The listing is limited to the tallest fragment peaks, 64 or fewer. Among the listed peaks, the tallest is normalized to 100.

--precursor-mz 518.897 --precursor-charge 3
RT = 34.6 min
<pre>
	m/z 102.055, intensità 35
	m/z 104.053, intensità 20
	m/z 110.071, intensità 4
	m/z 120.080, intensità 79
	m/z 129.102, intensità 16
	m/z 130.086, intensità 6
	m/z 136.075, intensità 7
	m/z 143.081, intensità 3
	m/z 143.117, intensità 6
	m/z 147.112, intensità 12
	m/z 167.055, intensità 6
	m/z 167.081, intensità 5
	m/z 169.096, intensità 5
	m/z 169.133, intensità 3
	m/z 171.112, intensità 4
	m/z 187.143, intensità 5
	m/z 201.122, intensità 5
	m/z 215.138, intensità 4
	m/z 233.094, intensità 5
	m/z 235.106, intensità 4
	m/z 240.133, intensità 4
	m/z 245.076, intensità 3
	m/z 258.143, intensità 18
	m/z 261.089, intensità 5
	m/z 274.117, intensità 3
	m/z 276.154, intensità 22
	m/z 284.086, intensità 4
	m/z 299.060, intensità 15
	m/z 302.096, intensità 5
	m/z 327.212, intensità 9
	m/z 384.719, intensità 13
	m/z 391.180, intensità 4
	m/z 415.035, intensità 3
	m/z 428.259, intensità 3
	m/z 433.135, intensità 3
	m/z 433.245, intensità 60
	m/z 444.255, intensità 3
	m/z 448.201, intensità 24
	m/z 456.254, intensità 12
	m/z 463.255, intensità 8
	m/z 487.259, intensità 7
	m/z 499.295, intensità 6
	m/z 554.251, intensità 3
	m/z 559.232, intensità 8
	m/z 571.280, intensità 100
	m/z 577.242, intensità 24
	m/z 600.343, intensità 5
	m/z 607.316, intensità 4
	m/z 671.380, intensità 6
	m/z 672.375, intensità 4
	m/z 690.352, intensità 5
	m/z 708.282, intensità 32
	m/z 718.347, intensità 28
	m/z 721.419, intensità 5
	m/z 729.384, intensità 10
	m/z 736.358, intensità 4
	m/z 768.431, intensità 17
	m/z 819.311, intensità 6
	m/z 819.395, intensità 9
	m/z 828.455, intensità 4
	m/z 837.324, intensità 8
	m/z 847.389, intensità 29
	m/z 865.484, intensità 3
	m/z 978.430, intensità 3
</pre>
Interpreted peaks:
| m/z | ion |
|---|---|
| 147.11 | y1 +K |
| 276.15 | y2 +E |
| 391.18 | y3 +D |
| 448.20 | y4 +G |
| 577.24 | y5 +E |
| 708.28 | y6 +M |
| 837.32 | y7 +E |
| 327.21 | b3 +RGL |
| 456.25 | b4 +E |
| 571.28 | b5 +D |
| 718.35 | b6 +F |
| 847.39 | b7 +E |
| 978.43 | b8 +M |
| 129.10 | y1-H2O |
| 130.09 | y1-NH3 |
| 258.14 | y2-H2O |
| 559.23 | y5-H2O |
| 819.31 | y7-H2O |
| 554.25 | b5-NH3 |
| 428.26 | a4 |
| 690.35 | a6 |
| 819.40 | a7 |
| 143.12 | internal GL-CO |
| 171.11 | internal GL |
| 233.09 | internal EM-CO |
| 245.08 | internal ED |
| 261.09 | internal EM |
| 284.09 | internal EGD-H2O |
| 302.10 | internal EGD |
| 433.14 | internal MEGD |
| 102.06 | E immonium |
| 104.05 | M immonium |
| 120.08 | F immonium |
First choice: RGLEDFEMEGDEK
Confidence in the match: very high
Other possibilities: none in contention
Mods: none | Monoisotopic mass: 1553.6668 Da | Source protein: Tropomyosin-2-like (LOC116301538, A0A6P8IIC1) | Residues: 88-100 | Measured neutral mass: 1553.669 Da | Order taken from the database: R1-L3

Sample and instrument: The material is from Actinia fragacea. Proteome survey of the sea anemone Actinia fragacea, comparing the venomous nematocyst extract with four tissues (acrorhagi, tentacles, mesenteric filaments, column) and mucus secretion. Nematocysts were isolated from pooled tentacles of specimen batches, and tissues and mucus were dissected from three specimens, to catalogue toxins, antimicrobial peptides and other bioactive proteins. Sample details: extract: SDT buffer protein extract, trypsin digest. The digest was prepared with trypsin. Spectrometer: Q Exactive HF.